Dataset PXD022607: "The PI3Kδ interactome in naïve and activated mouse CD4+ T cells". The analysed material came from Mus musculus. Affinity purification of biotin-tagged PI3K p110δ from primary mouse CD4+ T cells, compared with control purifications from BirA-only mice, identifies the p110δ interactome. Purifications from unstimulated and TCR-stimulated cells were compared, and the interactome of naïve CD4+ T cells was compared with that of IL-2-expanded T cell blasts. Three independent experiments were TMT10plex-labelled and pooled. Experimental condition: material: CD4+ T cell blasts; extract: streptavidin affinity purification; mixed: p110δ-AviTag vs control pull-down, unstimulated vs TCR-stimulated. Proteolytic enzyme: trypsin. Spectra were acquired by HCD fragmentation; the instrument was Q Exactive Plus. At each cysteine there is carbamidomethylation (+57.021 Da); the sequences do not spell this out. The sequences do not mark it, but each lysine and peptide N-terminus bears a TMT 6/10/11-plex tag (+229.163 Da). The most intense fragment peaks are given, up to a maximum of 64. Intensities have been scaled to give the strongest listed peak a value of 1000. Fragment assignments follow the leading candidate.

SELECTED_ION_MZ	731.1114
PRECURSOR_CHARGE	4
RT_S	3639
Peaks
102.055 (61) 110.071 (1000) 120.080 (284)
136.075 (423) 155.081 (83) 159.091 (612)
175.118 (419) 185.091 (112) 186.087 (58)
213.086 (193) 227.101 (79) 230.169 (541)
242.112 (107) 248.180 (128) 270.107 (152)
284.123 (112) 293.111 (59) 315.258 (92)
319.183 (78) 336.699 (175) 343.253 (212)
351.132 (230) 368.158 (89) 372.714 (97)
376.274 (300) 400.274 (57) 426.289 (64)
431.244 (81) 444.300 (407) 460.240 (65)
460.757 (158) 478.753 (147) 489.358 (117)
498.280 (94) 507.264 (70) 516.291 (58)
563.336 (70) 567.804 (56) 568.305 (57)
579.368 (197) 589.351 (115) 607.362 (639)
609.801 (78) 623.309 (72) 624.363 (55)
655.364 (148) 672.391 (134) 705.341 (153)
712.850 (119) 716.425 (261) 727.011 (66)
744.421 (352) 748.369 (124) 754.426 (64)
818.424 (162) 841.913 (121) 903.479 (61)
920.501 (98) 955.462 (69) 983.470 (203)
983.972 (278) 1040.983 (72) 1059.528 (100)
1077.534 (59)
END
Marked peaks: 175.118: y1 | 672.391: y5 | 336.699: y5++ | 920.501: y7 | 460.757: y7++ | 567.804: y9++ | 841.913: y14++ | 983.470: y17++ | 1040.983: y18++ | 343.253: b1 | 444.300: b2 | 607.362: b3 | 744.421: b4 | 372.714: b4++ | 478.753: b6++ | 507.264: b7++ | 712.850: b11++ | 748.369: b12++ | 655.364: y5-NH3 | 903.479: y7-NH3 | 705.341: y11-NH3++ | 426.289: b2-H2O | 589.351: b3-H2O | 315.258: a1 | 579.368: a3 | 716.425: a4 | 155.081: internal-GP | 185.091: internal-PD-CO | 186.087: internal-GQ | 213.086: internal-PD | 227.101: internal-PE | 270.107: internal-PDG | 284.123: internal-GPE | 293.111: internal-YE | 498.280: internal-PPFR | 102.055: imm(E) | 110.071: imm(H) | 120.080: imm(F) | 136.075: imm(Y) | 230.169: cleaved tag | 568.305: y9++ 13C | 983.972: y17++ 13C
Best hit: ITYHPDGPEGQAYEVDFTPPFRR, 99%
Modified residues: only the fixed ones
Elemental formula: C131[13C]4H194N33[15N]O39
Precursor error: -6.2 ppm
Bond coverage: 14 of 22
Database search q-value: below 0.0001
Species: Mus musculus
Order taken from the database: P8-E9, G10-Q11, Y13-E14, V15-D16, F17-T18, P19-R22